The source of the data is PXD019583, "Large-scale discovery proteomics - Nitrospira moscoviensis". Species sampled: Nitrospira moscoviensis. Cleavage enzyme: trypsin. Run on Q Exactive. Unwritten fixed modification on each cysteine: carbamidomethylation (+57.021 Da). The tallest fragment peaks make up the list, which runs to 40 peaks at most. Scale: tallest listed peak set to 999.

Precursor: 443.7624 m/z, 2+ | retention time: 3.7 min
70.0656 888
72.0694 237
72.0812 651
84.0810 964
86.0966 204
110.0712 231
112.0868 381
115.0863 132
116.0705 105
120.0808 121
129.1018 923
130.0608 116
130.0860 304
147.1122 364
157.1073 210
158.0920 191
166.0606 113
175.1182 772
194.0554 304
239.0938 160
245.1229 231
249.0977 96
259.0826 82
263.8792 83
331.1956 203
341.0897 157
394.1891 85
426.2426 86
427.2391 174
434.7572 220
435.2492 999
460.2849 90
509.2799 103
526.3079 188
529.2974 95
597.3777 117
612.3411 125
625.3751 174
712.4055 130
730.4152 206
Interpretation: RGNVVVSR (prob. 99%)
Modified residues: none; Formula: C36H67N15O11; Theoretical neutral mass: 885.5144 Da; Precursor error: -4.7 ppm; Share of listed intensity explained: 44%; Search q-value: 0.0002; Source protein: Small ribosomal subunit protein bS1 (rpsA, A0A0K2G782); Neutral mass: 885.510 Da; Order not fixed by the main ion series: G2-V4
Assigned peaks:
175.12 → y1
460.28 → y4
730.42 → y7
427.24 → b4
526.31 → b5
625.38 → b6
712.41 → b7
157.11 → y1-H2O
158.09 → y1-NH3
245.12 → y2-NH3
509.28 → b5-NH3
597.38 → a6
434.76 → precursor-H2O++
435.25 → precursor-NH3++
72.08 → V immonium
112.09 → R-NH3 immonium